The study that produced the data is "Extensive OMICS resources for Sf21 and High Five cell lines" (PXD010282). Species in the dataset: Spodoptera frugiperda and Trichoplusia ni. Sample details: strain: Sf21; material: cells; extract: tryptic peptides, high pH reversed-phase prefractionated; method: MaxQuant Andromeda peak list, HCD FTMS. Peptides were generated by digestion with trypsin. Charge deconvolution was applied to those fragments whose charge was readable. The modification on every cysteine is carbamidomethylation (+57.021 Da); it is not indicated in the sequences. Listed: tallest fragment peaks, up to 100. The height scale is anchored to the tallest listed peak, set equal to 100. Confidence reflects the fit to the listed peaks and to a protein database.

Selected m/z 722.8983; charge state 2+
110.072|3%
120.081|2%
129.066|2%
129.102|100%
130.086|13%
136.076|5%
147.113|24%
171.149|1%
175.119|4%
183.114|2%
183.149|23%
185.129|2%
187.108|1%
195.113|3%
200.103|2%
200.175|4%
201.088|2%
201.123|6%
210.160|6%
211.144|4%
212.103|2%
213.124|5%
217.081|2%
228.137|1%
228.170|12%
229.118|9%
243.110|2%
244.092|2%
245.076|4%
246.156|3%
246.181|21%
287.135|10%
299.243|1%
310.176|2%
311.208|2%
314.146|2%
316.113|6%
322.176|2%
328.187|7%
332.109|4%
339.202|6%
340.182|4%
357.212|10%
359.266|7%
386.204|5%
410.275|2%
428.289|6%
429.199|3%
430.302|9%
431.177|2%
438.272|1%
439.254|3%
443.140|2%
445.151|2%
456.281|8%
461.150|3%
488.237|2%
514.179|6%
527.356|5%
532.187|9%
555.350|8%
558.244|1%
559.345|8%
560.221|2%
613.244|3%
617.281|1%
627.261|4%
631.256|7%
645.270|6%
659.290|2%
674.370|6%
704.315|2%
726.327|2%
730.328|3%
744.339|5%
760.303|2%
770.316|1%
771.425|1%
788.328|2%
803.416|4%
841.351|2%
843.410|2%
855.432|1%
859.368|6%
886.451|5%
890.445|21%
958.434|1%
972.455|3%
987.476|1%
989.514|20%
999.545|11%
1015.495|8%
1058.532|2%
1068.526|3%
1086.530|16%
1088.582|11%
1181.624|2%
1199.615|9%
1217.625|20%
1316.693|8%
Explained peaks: 129.102 is y1-H2O | 147.113 is y1 | 890.445 is y8 | 246.181 is y2 | 1217.625 is y11 | 989.514 is y9 | 1086.530 is b10 | 130.086 is y1-NH3 | 228.170 is b2 | 1088.582 is y10 | 357.212 is b3 | 430.302 is y4 | 1199.615 is b11 | 229.118 is int. VE | 1015.495 is b9 | 456.281 is b4 | 1316.693 is y12 | 559.345 is y5 | 555.350 is b5 | 328.187 is int. VEV | 359.266 is y3 | 674.370 is y6 | 339.202 is b3-H2O | 210.160 is b2-H2O | 428.289 is a4 | 316.113 is int. DEA | 201.123 is int. VE-CO | 527.356 is a5 | 886.451 is b8 | 211.144 is b2-NH3 | 200.175 is a2 | 803.416 is y7 | 245.076 is int. ED | 332.109 is int. SED | 461.150 is int. SEDE | 1068.526 is b10-H2O | 429.199 is int. DEAI | 439.254 is b4-NH3 | 201.088 is int. EA | 431.177 is int. VSED | 1058.532 is a10 | 310.176 is int. VEV-H2O | 185.129 is int. AI | 217.081 is int. SE | 771.425 is b7 | 438.272 is b4-H2O | 187.108 is int. VS
Assignment: KVEVVSEDEAIVK (firm)
Modifications: none; Molecular formula: C63H109N15O23; Protein: Protein KTI12 homolog (LOC118279889, A0A9R0E4Q6); Position in protein: 32-44; Measured neutral mass: 1443.782 Da; Order not shown by the fragments: none